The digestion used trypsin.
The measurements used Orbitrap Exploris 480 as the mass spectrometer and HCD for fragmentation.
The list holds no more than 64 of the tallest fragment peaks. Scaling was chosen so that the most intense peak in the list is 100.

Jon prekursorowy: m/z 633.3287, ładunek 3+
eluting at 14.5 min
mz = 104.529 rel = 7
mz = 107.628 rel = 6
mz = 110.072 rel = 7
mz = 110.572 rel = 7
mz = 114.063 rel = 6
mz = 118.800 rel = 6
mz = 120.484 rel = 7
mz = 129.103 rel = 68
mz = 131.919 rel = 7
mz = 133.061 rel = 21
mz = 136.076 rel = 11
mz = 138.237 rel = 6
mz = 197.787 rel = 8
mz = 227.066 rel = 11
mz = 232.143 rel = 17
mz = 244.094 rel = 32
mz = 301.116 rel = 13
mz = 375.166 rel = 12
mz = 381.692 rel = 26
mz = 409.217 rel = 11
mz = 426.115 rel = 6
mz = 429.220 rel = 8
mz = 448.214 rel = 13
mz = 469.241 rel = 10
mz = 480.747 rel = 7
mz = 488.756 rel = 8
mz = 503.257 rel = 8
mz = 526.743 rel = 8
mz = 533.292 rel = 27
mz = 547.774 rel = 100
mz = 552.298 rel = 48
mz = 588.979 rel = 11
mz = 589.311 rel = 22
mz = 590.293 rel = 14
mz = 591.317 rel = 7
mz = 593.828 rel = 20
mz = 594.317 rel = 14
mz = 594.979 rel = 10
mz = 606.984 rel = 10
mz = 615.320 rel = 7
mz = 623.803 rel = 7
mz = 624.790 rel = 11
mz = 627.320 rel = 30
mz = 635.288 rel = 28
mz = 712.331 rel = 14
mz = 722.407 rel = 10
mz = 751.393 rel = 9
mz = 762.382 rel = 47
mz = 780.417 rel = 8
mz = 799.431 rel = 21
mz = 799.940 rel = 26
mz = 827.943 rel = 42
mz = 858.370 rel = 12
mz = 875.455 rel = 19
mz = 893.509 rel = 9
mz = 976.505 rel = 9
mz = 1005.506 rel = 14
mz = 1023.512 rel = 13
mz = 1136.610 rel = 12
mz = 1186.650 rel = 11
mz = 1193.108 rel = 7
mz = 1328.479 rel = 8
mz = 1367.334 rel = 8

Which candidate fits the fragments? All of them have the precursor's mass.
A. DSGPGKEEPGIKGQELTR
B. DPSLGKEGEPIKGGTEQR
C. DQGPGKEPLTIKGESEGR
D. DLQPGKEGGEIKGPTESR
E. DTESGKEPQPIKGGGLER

C = DQGPGKEPLTIKGESEGR.

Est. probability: 0.99
Peak assignments: 232.143: y2 | 448.214: y4 | 762.382: y7 | 381.692: y7^2 | 875.455: y8 | 976.505: y9 | 488.756: y9^2 | 1186.650: y11 | 593.828: y11^2 | 722.407: y13^2 | 799.431: y15^2 | 533.292: y15^3 | 827.943: y16^2 | 552.298: y16^3 | 244.094: b2 | 301.116: b3 | 712.331: b7 | 1023.512: b10 | 1136.610: b11 | 429.220: y8-18^2 | 227.066: b2-17 | 1005.506: b10-18 | 503.257: b10-18^2 | 627.320: p-18^3 | 799.940: y15^2 M+1